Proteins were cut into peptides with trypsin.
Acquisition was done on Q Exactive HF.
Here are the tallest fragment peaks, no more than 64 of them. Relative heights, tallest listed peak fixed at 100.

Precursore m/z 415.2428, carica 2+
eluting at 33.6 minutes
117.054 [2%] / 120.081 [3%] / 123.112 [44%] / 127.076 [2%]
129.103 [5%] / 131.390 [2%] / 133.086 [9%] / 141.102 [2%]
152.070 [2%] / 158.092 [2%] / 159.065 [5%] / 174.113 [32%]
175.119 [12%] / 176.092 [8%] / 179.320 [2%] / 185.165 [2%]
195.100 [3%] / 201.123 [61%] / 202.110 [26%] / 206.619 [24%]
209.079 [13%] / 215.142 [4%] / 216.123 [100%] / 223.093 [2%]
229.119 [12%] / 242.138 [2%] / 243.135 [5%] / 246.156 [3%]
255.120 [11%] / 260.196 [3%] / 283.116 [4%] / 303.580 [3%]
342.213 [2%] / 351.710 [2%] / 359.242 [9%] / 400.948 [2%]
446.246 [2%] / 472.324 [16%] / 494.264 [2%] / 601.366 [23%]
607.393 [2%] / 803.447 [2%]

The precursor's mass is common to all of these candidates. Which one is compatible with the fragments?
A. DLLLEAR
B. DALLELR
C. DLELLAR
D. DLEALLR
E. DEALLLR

Choice C, DLELLAR.

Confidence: 98%
Annotated peaks: a2 (201.12); y5 (601.37); y4 (472.32); y1 (175.12); b2 (229.12); y3 (359.24); y2 (246.16); y3-17 (342.21); y1-17 (158.09)